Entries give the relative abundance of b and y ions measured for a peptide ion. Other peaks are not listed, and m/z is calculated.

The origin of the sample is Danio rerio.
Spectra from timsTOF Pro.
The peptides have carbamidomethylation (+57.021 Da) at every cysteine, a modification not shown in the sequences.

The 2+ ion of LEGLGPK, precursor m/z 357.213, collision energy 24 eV
Mz 243.134 Int 150 "b2"
Mz 244.166 Int 206 "y2"
Mz 300.155 Int 84 "b3"
Mz 301.187 Int 347 "y3"
Mz 414.271 Int 184 "y4"
Mz 471.293 Int 1000 "y5"
Mz 600.335 Int 944 "y6"

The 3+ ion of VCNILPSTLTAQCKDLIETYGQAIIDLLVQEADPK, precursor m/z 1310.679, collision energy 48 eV
Mz 244.166 Int 578 "y2"
Mz 260.106 Int 662 "b2"
Mz 359.193 Int 634 "y3"
Mz 374.149 Int 662 "b3"
Mz 430.230 Int 549 "y4"
Mz 487.233 Int 465 "b4"
Mz 559.272 Int 296 "y5"
Mz 600.317 Int 1000 "b5"
Mz 687.331 Int 296 "y6"
Mz 786.399 Int 310 "y7"
Mz 899.483 Int 282 "y8"
Mz 907.961 Int 620 "b16^2"
Mz 964.503 Int 380 "b17^2"
Mz 1002.020 Int 718 "y18^2"
Mz 1029.024 Int 634 "b18^2"
Mz 1079.548 Int 648 "b19^2"
Mz 1127.594 Int 408 "y10"
Mz 1161.079 Int 352 "b20^2"
Mz 1240.678 Int 127 "y11"
Mz 1253.620 Int 563 "b22^2"
Mz 1316.681 Int 338 "y23^2"
Mz 1345.680 Int 141 "b24^2"

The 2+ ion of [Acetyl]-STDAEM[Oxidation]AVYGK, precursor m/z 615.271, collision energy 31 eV
Mz 346.124 Int 603 "b3"
Mz 367.198 Int 577 "y3"
Mz 417.162 Int 987 "b4"
Mz 466.266 Int 782 "y4"
Mz 537.303 Int 423 "y5"
Mz 546.204 Int 628 "b5"
Mz 684.339 Int 487 "y6"
Mz 693.240 Int 461 "b6"
Mz 764.277 Int 474 "b7"
Mz 813.381 Int 1000 "y7"
Mz 863.345 Int 256 "b8"
Mz 884.418 Int 692 "y8"
Mz 999.445 Int 231 "y9"
Mz 1026.408 Int 115 "b9"

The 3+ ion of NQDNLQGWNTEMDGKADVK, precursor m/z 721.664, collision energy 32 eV
Mz 243.109 Int 517 "b2"
Mz 246.181 Int 483 "y2"
Mz 358.136 Int 525 "b3"
Mz 361.208 Int 408 "y3"
Mz 432.218 Int 450 "y8^2"
Mz 432.245 Int 125 "y4"
Mz 472.179 Int 358 "b4"
Mz 496.740 Int 617 "y9^2"
Mz 547.263 Int 525 "y10^2"
Mz 585.263 Int 275 "b5"
Mz 604.285 Int 475 "y11^2"
Mz 617.362 Int 158 "y6"
Mz 697.324 Int 558 "y12^2"
Mz 713.321 Int 158 "b6"
Mz 725.835 Int 642 "y13^2"
Mz 732.389 Int 308 "y7"
Mz 770.343 Int 383 "b7"
Mz 789.865 Int 1000 "y14^2"
Mz 846.406 Int 375 "y15^2"
Mz 863.429 Int 250 "y8"
Mz 903.428 Int 433 "y16^2"
Mz 959.405 Int 358 "b17^2"
Mz 960.941 Int 408 "y17^2"
Mz 992.472 Int 108 "y9"
Mz 1008.939 Int 217 "b18^2"
Mz 1093.519 Int 200 "y10"
Mz 1207.562 Int 92 "y11"
Mz 1450.663 Int 92 "y13"

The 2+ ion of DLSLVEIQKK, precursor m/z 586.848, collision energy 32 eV
Mz 229.118 Int 108 "b2"
Mz 275.208 Int 169 "y2"
Mz 316.150 Int 204 "b3"
Mz 403.266 Int 350 "y3"
Mz 429.234 Int 250 "b4"
Mz 516.350 Int 296 "y4"
Mz 528.303 Int 169 "b5"
Mz 645.393 Int 950 "y5"
Mz 657.345 Int 88 "b6"
Mz 744.461 Int 1000 "y6"
Mz 770.429 Int 77 "b7"
Mz 857.545 Int 281 "y7"
Mz 944.578 Int 692 "y8"
Mz 1057.662 Int 35 "y9"

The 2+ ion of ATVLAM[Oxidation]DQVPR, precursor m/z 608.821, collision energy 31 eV
Mz 272.160 Int 1000 "b3"
Mz 272.172 Int 208 "y2"
Mz 371.240 Int 604 "y3"
Mz 385.245 Int 346 "b4"
Mz 456.282 Int 198 "b5"
Mz 499.299 Int 238 "y4"
Mz 614.326 Int 228 "y5"
Mz 761.361 Int 564 "y6"
Mz 832.398 Int 277 "y7"
Mz 846.403 Int 89 "b8"
Mz 945.471 Int 129 "b9"
Mz 945.482 Int 406 "y8"
Mz 1044.551 Int 456 "y9"

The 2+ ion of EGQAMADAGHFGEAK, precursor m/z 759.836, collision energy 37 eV
Mz 218.150 Int 190 "y2"
Mz 315.130 Int 1000 "b3"
Mz 386.167 Int 293 "b4"
Mz 404.214 Int 332 "y4"
Mz 517.208 Int 212 "b5"
Mz 551.282 Int 467 "y5"
Mz 588.245 Int 168 "b6"
Mz 688.341 Int 299 "y6"
Mz 703.272 Int 261 "b7"
Mz 745.363 Int 168 "y7"
Mz 774.309 Int 54 "b8"
Mz 816.400 Int 60 "y8"
Mz 931.427 Int 380 "y9"
Mz 968.389 Int 196 "b10"
Mz 1002.464 Int 315 "y10"
Mz 1115.458 Int 49 "b11"
Mz 1133.504 Int 245 "y11"
Mz 1172.479 Int 49 "b12"
Mz 1204.542 Int 332 "y12"

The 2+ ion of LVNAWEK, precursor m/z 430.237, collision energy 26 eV
Mz 276.155 Int 147 "y2"
Mz 398.240 Int 192 "b4"
Mz 462.235 Int 290 "y3"
Mz 533.272 Int 107 "y4"
Mz 647.315 Int 1000 "y5"
Mz 746.383 Int 303 "y6"

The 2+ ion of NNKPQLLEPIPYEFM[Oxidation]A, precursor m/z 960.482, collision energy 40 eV
Mz 237.090 Int 667 "y2"
Mz 357.188 Int 175 "b3"
Mz 384.159 Int 730 "y3"
Mz 513.201 Int 286 "y4"
Mz 582.299 Int 841 "b5"
Mz 676.265 Int 381 "y5"
Mz 695.383 Int 317 "b6"
Mz 773.317 Int 1000 "y6"
Mz 808.468 Int 635 "b7"
Mz 886.401 Int 635 "y7"
Mz 937.510 Int 286 "b8"
Mz 983.454 Int 444 "y8"
Mz 1112.497 Int 333 "y9"
Mz 1147.647 Int 143 "b10"
Mz 1536.806 Int 143 "b13"

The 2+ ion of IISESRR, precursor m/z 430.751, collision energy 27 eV
Mz 227.175 Int 168 "b2"
Mz 314.207 Int 285 "b3"
Mz 331.220 Int 156 "y2"
Mz 418.252 Int 385 "y3"
Mz 443.250 Int 162 "b4"
Mz 530.282 Int 246 "b5"
Mz 547.295 Int 129 "y4"
Mz 634.327 Int 1000 "y5"
Mz 686.383 Int 112 "b6"
Mz 747.411 Int 218 "y6"